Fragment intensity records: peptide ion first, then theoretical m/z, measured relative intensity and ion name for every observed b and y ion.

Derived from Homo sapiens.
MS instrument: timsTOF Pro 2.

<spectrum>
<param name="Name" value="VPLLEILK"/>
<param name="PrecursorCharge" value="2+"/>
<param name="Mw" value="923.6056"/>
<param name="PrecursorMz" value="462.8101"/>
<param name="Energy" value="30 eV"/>
<MZ>260.197 373.281 552.339 615.408 665.423 728.492 825.544</MZ>
<rel_int>100 14 22 100 37 87 83</rel_int>
<label>"y2+" "y3+" "b5+" "y5+" "b6+" "y6+" "y7+"</label>
</spectrum>

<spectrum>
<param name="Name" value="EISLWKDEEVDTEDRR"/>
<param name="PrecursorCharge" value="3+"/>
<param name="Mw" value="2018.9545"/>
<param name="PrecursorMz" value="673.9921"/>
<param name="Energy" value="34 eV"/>
<MZ>330.166 331.220 338.672 445.720 446.247 574.763 629.329 632.276 676.337 696.323 789.363 791.364 845.905 872.451 889.421 945.963 1130.536</MZ>
<rel_int>58 55 59 100 41 91 37 39 52 55 36 56 52 39 28 34 57</rel_int>
<label>"b3+" "y2+" "y5++" "y7++" "y3+" "y9++" "b5+" "y10++" "y5+" "y11++" "y12++" "y6+" "y13++" "b7+" "y14++" "y15++" "b9+"</label>
</spectrum>

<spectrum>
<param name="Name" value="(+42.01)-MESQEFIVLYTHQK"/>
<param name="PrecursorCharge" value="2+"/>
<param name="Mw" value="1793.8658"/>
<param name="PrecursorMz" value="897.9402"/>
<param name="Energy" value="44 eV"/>
<MZ>303.101 390.133 513.278 518.192 647.234 676.341 789.425 794.303 888.494 907.387 1001.578 1148.646 1277.689</MZ>
<rel_int>66 77 50 31 50 75 33 51 63 100 45 32 56</rel_int>
<label>"b2+" "b3+" "y4+" "b4+" "b5+" "y5+" "y6+" "b6+" "y7+" "b7+" "y8+" "y9+" "y10+"</label>
</spectrum>

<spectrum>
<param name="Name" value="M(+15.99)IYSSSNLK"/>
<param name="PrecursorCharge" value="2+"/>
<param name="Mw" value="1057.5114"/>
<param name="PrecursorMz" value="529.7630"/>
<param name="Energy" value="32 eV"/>
<MZ>261.127 424.190 461.272 511.222 548.304 635.336 798.399 911.483 912.413</MZ>
<rel_int>70 89 65 60 81 100 84 55 31</rel_int>
<label>"b2+" "b3+" "y4+" "b4+" "y5+" "y6+" "y7+" "y8+" "b8+"</label>
</spectrum>